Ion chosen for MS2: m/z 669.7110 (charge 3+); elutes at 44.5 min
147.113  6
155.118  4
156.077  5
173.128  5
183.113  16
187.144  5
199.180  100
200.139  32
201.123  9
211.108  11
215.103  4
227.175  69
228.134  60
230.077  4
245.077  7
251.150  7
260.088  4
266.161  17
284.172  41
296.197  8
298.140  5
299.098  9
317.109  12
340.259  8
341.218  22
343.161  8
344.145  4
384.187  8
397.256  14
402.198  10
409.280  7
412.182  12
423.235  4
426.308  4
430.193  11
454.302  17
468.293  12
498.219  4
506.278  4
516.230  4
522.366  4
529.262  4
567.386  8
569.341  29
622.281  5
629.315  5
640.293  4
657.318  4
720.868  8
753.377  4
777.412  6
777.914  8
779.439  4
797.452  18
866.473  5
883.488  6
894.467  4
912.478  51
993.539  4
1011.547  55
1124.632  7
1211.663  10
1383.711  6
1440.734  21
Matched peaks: 147.113: y1; 173.128: int(SI-CO); 183.113: int(SI-H2O); 199.180: a2; 200.139: int(LN-CO); 201.123: int(SI); 215.103: int(VD); 227.175: b2; 228.134: int(LN); 230.077: int(GGD); 245.077: int(DE); 251.150: int(LH); 260.088: int(GDS); 266.161: y2-H2O; 284.172: y2; 317.109: int(GGDS); 340.259: b3; 341.218: int(ILN); 343.161: int(IGGD); 344.145: int(VDE); 397.256: y3; 423.235: int(TALH); 426.308: a4; 454.302: b4; 468.293: y4; 506.278: y9++; 567.386: b5; 569.341: y5; 720.868: y14++; 777.412: y15++; 777.914: y15++ iso1; 797.452: y7; 883.488: b9; 894.467: y8-H2O; 912.478: y8; 993.539: y9-H2O; 1011.547: y9; 1124.632: y10; 1211.663: y11; 1383.711: y13; 1440.734: y14
Leading candidate: IILNIGGDSIVDEVTALHK (very strong)
Modified residues: none
Calculated mass: 2006.1048 Da
Share of listed intensity explained: 84%
Backbone bonds with an ion: 15 of 18
Species: Acetivibrio thermocellus
Neutral mass: 2006.111 Da
Order taken from the database: G7-D8, E13-V14

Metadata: Recorded for this sample: organism: SEM1b microbial consortium (Ruminiclostridium thermocellum, Coprothermobacter proteolyticus, Methanothermobacter thermautotrophicus and others); material: cells from culture; medium: spruce cellulose medium; time: 13 h. Enzyme: trypsin. Mass spectrometer Q Exactive, fragmentation HCD.